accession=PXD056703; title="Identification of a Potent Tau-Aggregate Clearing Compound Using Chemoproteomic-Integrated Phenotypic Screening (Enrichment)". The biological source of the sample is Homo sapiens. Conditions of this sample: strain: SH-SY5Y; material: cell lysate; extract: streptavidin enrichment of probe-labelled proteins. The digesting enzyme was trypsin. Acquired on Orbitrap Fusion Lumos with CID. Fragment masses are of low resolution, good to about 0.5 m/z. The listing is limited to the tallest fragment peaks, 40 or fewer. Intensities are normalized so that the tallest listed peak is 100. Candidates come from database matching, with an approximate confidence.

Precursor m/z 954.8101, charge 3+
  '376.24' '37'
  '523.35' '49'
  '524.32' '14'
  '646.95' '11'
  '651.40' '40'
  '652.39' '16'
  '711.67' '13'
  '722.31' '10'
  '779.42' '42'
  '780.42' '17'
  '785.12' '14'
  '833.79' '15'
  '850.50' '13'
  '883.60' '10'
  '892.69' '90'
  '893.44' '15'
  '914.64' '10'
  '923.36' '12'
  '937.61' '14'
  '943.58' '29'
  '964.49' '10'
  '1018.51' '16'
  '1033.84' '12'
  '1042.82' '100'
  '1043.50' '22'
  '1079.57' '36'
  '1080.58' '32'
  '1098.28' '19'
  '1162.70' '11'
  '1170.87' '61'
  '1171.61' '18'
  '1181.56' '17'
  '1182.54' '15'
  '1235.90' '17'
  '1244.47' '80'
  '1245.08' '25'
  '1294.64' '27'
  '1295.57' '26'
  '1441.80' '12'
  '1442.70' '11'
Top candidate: LPSTGEGTQFYLFENVDNAQQFK[TMT6plex] (near certain, 99%)
Modifications: a TMT 6/10/11-plex tag on K23 | Calculated monoisotopic mass: 2861.4075 Da | Matched intensity: 75% | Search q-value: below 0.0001 | Protein match: Heme oxygenase 2 (HMOX2, P30519) | Species: Homo sapiens | Observed mass: 2861.408 Da | Order taken from the database: L1-F10, N15-V16
Peaks accounted for:
  376.24 y1 +K[TMT6plex]
  523.35 y2 +F
  651.40 y3 +Q
  779.42 y4 +Q
  850.50 y5 +A
  964.49 y6 +N
  1079.57 y7 +D
  646.95 y9++ +NV
  785.12 y11++ +FE
  923.36 y13++ +YL
  1018.51 b10
  1181.56 b11 +Y
  1294.64 b12 +L
  1441.80 b13 +F
  892.69 b16++ +ENV
  1042.82 b19++ +DNA
  1170.87 b21++ +QQ
  1244.47 b22++ +F
  883.60 b16-H2O++
  524.32 y2 isotope
  652.39 y3 isotope
  780.42 y4 isotope
  1182.54 b11 isotope
  1295.57 b12 isotope
  1442.70 b13 isotope